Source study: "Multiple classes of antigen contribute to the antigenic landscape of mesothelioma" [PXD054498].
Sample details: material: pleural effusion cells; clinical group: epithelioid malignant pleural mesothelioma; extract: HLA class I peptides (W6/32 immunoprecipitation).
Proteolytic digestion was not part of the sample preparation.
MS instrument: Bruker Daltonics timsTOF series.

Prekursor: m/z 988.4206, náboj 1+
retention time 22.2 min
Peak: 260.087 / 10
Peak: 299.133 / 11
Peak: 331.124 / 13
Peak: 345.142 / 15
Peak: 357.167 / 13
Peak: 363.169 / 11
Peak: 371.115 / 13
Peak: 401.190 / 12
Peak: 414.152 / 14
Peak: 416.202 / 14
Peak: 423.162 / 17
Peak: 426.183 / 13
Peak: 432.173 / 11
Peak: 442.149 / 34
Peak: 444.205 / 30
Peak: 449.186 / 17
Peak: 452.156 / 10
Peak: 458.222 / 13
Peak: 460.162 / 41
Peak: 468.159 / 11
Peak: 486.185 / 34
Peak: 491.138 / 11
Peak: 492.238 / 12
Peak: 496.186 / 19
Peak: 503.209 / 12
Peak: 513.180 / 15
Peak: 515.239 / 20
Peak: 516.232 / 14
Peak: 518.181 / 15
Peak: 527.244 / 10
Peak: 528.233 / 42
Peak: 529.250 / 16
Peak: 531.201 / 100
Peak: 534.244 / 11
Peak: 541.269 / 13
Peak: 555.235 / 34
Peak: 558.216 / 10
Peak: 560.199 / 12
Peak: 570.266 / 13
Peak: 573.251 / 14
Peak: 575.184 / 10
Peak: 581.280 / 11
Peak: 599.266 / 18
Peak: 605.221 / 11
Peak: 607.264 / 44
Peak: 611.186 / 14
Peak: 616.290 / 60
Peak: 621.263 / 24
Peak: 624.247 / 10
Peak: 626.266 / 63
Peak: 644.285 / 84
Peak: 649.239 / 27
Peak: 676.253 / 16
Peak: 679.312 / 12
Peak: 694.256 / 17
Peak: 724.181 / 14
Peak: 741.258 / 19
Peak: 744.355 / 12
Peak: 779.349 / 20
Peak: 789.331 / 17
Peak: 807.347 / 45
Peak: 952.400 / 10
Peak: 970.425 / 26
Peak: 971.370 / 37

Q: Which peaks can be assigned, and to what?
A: y(3) +LYY at 458.222; y(4) +A at 529.250; b(4) at 345.142; b(5) +D at 460.162; b(6) +A at 531.201; b(7) +L at 644.285; b(8) +Y at 807.347; b(5)-18 at 442.149; b(6)-18 at 513.180; b(7)-18 at 626.266; b(8)-18 at 789.331; a(5) at 432.173; a(6) at 503.209; a(7) at 616.290; a(8) at 779.349; precursor-18 at 970.425; precursor-17 at 971.370; internal-SGD at 260.087; internal-SGDA at 331.124

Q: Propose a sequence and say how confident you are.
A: AESGDALYY
Match confidence: 0.95

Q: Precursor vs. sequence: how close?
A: Theory gives m/z 988.4258; the error is then -5.3 ppm.

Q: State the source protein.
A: Protein PEAK3 (PEAK3, Q6ZS72), residues 180 to 188.

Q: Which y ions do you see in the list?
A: y3 and y4.